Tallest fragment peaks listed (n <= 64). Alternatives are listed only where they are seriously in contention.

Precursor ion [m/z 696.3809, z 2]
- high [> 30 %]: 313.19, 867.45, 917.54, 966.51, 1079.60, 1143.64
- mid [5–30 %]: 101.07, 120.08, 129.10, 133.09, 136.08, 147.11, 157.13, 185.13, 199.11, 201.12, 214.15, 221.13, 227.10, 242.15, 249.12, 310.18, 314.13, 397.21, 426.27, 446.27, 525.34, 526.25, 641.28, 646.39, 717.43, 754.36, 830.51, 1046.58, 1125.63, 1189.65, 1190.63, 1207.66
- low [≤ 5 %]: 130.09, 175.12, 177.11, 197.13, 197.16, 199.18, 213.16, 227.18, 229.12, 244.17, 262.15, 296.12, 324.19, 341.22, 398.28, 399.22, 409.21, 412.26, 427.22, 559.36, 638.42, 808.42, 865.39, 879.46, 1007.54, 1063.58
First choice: TFPESIASLAISR
Confidence: 0.99
Mods: none
Explained intensity: 36%
Bonds covered: 10 of 12
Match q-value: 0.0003
Observed mass: 1390.747 Da
Fragment annotation: 175.12 y1, 262.15 y2, 446.27 y4, 559.36 y5, 646.39 y6, 717.43 y7, 830.51 y8, 917.54 y9, 1046.58 y10, 1143.64 y11, 249.12 b2, 1125.63 y11-H2O, 221.13 a2, 296.12 int(PES-H2O), 314.13 int(PES), 427.22 int(PESI), 120.08 immonium F

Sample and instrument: The sample was sourced from Nicotiana benthamiana. Sample conditions: material: leaf nuclear fractions and isolated Cajal bodies; extract: fluorescence-activated sorted nuclei and particles, crosslink reversed; method: label-free, Orbitrap Exploris 480, top20 HCD; pooled peak list. The proteins were cleaved with trypsin. The software merged each recognised isotope cluster into one peak at charge 1.